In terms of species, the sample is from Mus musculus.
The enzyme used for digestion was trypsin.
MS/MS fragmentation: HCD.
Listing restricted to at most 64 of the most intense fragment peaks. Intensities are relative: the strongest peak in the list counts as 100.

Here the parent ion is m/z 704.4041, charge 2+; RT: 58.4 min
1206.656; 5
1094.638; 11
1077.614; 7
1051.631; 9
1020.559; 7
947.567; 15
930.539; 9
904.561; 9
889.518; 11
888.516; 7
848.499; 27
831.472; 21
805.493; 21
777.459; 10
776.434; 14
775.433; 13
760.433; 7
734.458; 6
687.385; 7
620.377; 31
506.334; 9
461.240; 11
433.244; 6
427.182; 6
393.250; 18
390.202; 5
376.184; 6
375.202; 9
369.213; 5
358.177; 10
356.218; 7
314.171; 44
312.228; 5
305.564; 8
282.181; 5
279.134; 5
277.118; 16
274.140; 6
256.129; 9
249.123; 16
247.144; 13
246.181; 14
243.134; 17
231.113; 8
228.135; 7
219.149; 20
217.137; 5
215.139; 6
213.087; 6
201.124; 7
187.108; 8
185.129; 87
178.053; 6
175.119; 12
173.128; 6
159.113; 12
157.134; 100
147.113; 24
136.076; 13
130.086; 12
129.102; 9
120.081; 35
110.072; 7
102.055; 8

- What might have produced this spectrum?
  ALEFVAR[Deamidated]NLFVK
Conf.: strong

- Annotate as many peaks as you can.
  102.06 is Imm-E | 120.08 is Imm-F | 129.10 is y1-18 | 130.09 is y1-17 | 147.11 is y1 | 157.13 is a2 | 185.13 is b2 | 215.14 is int(LE-28) | 219.15 is int(FV-28) | 228.14 is int(NL) | 243.13 is int(LE) | 246.18 is y2 | 247.14 is int(FV) | 249.12 is int(EF-28) | 277.12 is int(EF) | 314.17 is b3 | 358.18 is int(EFV-18) | 375.20 is int(NLF) | 376.18 is int(EFV) | 390.20 is int(LEF) | 393.25 is y3 | 433.24 is a4 | 461.24 is b4 | 506.33 is y4 | 620.38 is y5 | 760.43 is y6-17 | 777.46 is y6 | 831.47 is y7-17 | 848.50 is y7 | 930.54 is y8-17 | 947.57 is y8 | 1077.61 is y9-17 | 1094.64 is y9 | 1206.66 is y10-17

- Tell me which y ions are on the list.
  y1, y2, y3, y4, y5, y6, y7, y8 and y9.

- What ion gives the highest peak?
  You are looking at a2 at m/z 157.134, which corresponds to the first 2 residues (AL), charge 1+, minus CO.

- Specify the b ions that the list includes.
  b2, b3 and b4.